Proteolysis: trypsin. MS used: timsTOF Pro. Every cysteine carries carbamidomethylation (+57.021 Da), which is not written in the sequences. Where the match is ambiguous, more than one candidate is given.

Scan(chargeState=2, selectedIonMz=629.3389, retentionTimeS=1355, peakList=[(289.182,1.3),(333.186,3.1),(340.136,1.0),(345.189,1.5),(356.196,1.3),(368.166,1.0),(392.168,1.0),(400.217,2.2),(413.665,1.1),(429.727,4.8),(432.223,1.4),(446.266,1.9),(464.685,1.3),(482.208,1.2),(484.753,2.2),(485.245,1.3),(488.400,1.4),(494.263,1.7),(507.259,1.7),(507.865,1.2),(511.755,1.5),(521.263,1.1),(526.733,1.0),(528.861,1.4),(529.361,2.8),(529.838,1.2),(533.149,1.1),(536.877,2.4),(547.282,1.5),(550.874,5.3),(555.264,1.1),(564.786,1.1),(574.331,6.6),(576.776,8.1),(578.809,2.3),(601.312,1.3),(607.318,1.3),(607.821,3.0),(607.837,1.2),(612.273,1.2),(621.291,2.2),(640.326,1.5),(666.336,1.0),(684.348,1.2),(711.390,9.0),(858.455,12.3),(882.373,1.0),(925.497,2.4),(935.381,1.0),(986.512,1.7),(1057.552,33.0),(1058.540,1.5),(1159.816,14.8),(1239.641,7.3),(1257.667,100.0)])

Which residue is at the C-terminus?
Arginine, R.

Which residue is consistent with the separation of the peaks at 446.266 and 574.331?
The separation is 128.065, consistent with glutamine (Q) at residue mass 128.059.

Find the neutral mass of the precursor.
Taking the proton mass 1.00728 off the m/z and then multiplying by 2 gives 1256.663 Da.

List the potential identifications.
TVAQFHQITGR
ID confidence: high, 99%

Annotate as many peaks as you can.
y3 at 333.186; y6++ at 356.196; b4 at 400.217; y7++ at 429.727; y4 at 446.266; y8-H2O++ at 484.753; y8-NH3++ at 485.245; b5 at 547.282; y5 at 574.331; y10++ at 578.809; b6-H2O at 666.336; b6 at 684.348; y6 at 711.390; y7 at 858.455; b8 at 925.497; y8 at 986.512; y9 at 1057.552; parent at 1257.667